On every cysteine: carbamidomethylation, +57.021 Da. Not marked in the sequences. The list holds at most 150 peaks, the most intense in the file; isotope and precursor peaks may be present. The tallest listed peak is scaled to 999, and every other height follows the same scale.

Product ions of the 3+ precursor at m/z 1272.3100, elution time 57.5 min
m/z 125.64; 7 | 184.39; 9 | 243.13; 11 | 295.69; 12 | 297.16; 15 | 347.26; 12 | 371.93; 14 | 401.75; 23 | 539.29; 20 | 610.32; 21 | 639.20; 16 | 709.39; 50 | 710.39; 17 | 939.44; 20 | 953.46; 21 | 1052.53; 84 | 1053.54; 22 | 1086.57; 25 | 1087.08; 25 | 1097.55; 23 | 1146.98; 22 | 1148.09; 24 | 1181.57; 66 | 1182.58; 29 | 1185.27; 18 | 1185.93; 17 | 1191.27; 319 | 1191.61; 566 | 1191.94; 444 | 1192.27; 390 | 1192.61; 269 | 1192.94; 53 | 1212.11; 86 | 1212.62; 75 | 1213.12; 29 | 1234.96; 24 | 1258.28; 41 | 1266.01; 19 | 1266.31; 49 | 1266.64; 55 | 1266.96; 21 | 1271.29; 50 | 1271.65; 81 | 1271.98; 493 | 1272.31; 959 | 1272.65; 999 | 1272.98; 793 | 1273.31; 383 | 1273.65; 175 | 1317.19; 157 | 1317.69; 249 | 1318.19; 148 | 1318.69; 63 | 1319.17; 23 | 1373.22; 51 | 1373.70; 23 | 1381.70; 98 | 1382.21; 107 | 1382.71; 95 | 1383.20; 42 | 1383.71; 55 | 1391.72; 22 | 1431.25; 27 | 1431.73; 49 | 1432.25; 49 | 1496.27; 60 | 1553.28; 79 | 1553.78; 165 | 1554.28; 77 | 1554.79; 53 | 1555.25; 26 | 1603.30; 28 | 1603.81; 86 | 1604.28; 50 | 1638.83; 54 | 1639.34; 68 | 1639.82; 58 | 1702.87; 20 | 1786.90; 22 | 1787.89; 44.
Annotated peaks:
mz,ion
1212.11,y_20 2+
1317.19,y_22 2+ +PL
1381.70,y_23 2+ +E
1431.25,y_24 2+ +V
1553.28,y_26 2+ +DE
1191.27,y_31 3+
243.13,b_2 +IE
539.29,b_5 +PAQ
610.32,b_6 +A
709.39,b_7 +V
953.46,b_9 +DE
1052.53,b_10 +V
1181.57,b_11 +E
1391.72,b_13 +PL
1373.22,y_23-NH3 2+
1373.70,b_13-H2O
1266.31,precursor-NH3 3+
1271.98,precursor 3+
297.16,internal PAQ
710.39,b_7 isotope
1182.58,b_11 isotope
1191.61,y_31 3+ isotope
1191.94,y_31 3+ 2nd isotope
1192.27,y_31 3+ 3rd isotope
1266.64,precursor-NH3 3+ isotope
1266.96,precursor-NH3 3+ 2nd isotope
1272.31,precursor 3+ isotope
1272.65,precursor 3+ 2nd isotope
1272.98,precursor 3+ 3rd isotope
1317.69,y_22 2+ isotope
1318.19,y_22 2+ 2nd isotope
1318.69,y_22 2+ 3rd isotope
1553.78,y_26 2+ isotope
1554.28,y_26 2+ 2nd isotope
1554.79,y_26 2+ 3rd isotope
Candidate sequences:
- IEPAQAVDEVEPLPEDYYTRPVNLTEVTTLQQR picked at isotope +1: 55%
- IEPAQAVDEVEPLPEDYYTRPVN(+0.98)LTEVTTLQQR: 20%
- IEPAQAVDEVEPLPEDYYTRPVNLTEVTTLQQ(+0.98)R: 10%
- IEPAQAVDEVEPLPEDYYTRPVNLTEVTTLQ(+0.98)QR: 10%
Species: Homo sapiens

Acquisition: Sample organism: Homo sapiens. The peptides result from digestion with trypsin. Ions fragmented via HCD.